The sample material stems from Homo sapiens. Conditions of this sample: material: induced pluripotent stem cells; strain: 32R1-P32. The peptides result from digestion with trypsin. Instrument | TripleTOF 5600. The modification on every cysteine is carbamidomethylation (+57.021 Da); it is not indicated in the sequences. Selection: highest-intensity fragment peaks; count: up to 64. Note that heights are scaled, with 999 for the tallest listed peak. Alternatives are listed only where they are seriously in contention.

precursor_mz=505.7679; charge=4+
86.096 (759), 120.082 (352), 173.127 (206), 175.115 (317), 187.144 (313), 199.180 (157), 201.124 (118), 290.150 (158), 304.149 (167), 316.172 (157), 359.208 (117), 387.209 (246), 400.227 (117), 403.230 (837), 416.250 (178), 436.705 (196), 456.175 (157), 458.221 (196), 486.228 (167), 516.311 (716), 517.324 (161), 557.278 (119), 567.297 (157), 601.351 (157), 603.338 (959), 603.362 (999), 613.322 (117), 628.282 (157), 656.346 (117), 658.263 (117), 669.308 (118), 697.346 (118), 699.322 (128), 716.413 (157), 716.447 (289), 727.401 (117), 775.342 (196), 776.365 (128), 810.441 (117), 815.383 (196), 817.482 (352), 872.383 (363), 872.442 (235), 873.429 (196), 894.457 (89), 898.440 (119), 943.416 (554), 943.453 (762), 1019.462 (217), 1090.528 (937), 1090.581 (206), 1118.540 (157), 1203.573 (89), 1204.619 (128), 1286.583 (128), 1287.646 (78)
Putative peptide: APFAAHGYGAFLTLSILDR
Probability correct: 99%
Alternative assignments: nothing close
Chemical formula: C95H142N24O25; Calculated mass: 2019.0578 Da; Intensity explained: 47%; Backbone bonds with an ion: 10 of 18; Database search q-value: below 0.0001; Observed mass: 2019.042 Da; Order not fixed by the main ion series: A1-A4, A5-Y8, T13-L14, D18-R19
Peak labels: 290.15 y(2)+, 403.23 y(3)+, 516.31 y(4)+, 603.34 y(5)+, 817.48 y(7)+, 387.21 b(4)+, 815.38 b(8)+, 436.71 b(9)++, 943.45 b(10)+, 1090.53 b(11)+, 1203.57 b(12)+, 359.21 a(4)+, 173.13 int. LS-CO, 201.12 int. LS, 86.10 L/I immonium, 120.08 F immonium